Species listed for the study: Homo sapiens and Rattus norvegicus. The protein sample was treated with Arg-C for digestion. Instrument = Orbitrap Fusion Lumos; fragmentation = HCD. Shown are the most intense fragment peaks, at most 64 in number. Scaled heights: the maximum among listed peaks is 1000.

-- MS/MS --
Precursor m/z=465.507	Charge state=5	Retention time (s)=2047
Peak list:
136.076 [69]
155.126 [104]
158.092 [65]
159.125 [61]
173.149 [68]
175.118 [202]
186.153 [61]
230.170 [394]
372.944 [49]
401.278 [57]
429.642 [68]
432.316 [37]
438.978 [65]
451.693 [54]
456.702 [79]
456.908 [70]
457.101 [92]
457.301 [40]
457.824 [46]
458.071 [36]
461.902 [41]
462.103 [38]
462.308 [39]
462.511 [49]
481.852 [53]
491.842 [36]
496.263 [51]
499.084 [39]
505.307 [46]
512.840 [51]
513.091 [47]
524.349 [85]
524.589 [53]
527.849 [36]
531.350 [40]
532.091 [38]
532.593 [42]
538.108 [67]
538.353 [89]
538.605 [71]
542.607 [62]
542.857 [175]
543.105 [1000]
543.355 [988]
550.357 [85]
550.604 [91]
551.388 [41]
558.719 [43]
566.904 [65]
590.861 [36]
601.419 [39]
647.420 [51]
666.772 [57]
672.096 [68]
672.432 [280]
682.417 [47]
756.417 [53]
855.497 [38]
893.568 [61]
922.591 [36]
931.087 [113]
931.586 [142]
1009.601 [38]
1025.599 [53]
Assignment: [TMT6plex]-TK[TMT6plex]K[TMT6plex]VGIVGK[TMT6plex]YGTR, 90%
Modified residues: a TMT 6/10/11-plex tag on the N-terminus, a TMT 6/10/11-plex tag on K2, a TMT 6/10/11-plex tag on K3 and a TMT 6/10/11-plex tag on K9 | Intensity explained: 18% | Bond coverage: 3 of 12 | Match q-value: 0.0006 | Residues the ladder does not order: T1-G5, V7-T12
Assignments:
136.076  Imm-Y
158.092  y1-NH3
175.118  y1
230.170  intact tag
401.278  b5^3+
438.978  b6^3+
461.902  precursor-H2O^5+
462.103  precursor-NH3^5+
462.308  precursor-NH3^5+ M+1
462.511  precursor-NH3^5+ M+2
505.307  y7^2+
601.419  b5^2+
1009.601  y7